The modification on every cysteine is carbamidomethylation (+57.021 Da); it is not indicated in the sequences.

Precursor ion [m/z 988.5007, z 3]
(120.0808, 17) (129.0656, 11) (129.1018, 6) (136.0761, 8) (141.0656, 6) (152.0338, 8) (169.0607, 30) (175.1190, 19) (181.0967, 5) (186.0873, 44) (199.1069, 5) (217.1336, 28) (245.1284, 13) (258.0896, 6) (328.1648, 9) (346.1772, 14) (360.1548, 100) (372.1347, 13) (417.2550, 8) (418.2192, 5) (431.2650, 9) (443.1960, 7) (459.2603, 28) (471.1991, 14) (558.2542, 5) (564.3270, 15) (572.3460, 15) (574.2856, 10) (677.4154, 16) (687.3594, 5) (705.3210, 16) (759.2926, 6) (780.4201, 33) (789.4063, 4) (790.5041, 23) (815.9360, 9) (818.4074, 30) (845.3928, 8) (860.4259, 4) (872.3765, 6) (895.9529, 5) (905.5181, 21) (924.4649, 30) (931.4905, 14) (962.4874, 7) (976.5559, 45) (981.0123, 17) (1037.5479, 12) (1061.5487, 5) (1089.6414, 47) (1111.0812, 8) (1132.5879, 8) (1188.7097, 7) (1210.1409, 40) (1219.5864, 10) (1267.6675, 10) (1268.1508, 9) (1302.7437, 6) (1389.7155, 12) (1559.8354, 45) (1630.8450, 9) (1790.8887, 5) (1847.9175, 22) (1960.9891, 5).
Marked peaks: 120.0808 -> F immonium, 169.0607 -> b2-NH3, 175.1190 -> y1, 181.0967 -> internal PT-H2O, 186.0873 -> b2, 199.1069 -> internal PT, 217.1336 -> internal PF-CO, 245.1284 -> internal PF, 258.0896 -> internal PC, 328.1648 -> internal PTF-H2O, 346.1772 -> internal PTF, 360.1548 -> internal PFD, 372.1347 -> internal PCN, 417.2550 -> y3, 431.2650 -> internal FLIG, 459.2603 -> internal PTFL, 471.1991 -> internal PCNV, 558.2542 -> internal PFDPT, 564.3270 -> y4, 572.3460 -> internal PTFLI, 677.4154 -> y5, 705.3210 -> internal PFDPTF, 780.4201 -> y13++, 790.5041 -> y6, 815.9360 -> y14++, 872.3765 -> b8-H2O, 895.9529 -> y15++, 905.5181 -> y7, 924.4649 -> y16++, 976.5559 -> y8, 981.0123 -> y17++, 1037.5479 -> y18++, 1089.6414 -> y9, 1111.0812 -> y19++, 1188.7097 -> y10, 1210.1409 -> y21++, 1267.6675 -> y22++, 1302.7437 -> y11, 1389.7155 -> y24++, 1559.8354 -> y13, 1630.8450 -> y14, 1790.8887 -> y15, 1847.9175 -> y16, 1960.9891 -> y17
Best match: GQPFDPTFLIGCAPCNVIADILFNKR
Conf.: 0.99
Mods: only the fixed ones
Precursor error: -1.0 ppm
Share of listed intensity explained: 83%
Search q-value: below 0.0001
Residues the ladder does not order: G1-Q2, P3-F4, P6-T7, P14-C15, N24-K25

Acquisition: Sample origin: Mus musculus. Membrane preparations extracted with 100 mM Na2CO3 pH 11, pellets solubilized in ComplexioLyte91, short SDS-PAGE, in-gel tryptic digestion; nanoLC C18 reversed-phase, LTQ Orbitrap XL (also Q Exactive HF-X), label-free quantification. Experimental condition: genotype: wild type; material: bladder; extract: integral membrane fraction (carbonate-extracted); time: adult. The peptides result from digestion with trypsin.